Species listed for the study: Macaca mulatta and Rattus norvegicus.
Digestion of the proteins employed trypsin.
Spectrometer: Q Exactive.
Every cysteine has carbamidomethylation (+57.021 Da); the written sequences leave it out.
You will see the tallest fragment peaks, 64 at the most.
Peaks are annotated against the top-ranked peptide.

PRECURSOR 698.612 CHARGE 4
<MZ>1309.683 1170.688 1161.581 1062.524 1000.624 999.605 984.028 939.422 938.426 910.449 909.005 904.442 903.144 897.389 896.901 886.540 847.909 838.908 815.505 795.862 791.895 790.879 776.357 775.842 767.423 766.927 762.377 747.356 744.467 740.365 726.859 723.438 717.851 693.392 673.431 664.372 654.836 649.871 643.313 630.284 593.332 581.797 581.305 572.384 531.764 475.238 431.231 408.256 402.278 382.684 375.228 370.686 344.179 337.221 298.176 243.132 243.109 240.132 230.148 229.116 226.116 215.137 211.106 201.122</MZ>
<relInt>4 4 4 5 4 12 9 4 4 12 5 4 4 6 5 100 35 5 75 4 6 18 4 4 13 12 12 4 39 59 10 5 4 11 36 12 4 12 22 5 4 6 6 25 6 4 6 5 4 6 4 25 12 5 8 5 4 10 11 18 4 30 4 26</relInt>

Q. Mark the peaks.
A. 230.148 b2+ | 243.109 internal-AGN | 337.221 y6++ | 382.684 b7-H3PO4++ | 402.278 y3+ | 408.256 y8++ | 531.764 b11-H3PO4++ | 572.384 y5+ | 581.305 b12-H3PO4++ | 630.284 b12++ | 649.871 y14++ | 654.836 b13-H3PO4++ | 673.431 y6+ | 693.392 y15++ | 726.859 b15-H3PO4++ | 744.467 y7+ | 762.377 b16-H3PO4++ | 766.927 y16++ | 767.423 y16++ 13C | 775.842 b15++ | 815.505 y8+ | 847.909 b18-H3PO4++ | 886.540 y9+ | 896.901 b18++ | 909.005 y20++ | 1062.524 b11-H3PO4+ | 1170.688 y12+

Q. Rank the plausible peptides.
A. TKEQAS(ph)HLGGAVFSGAGNIAAATGLVKR
Estimated confidence: 95%

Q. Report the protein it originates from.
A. Beta-synuclein (SNCB, F7H5W4, Macaca mulatta), residues 64 to 91; number of other genes with the same peptide: 1.

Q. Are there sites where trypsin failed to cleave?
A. 2; cleavage was missed after K2 and K27.

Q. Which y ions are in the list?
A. y3, y5, y6, y7, y8, y9, y12, y14, y15, y16 and y20.

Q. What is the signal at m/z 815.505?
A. m/z 815.505 is due to y8+, that is, the last 8 residues (AATGLVKR), charge 1+.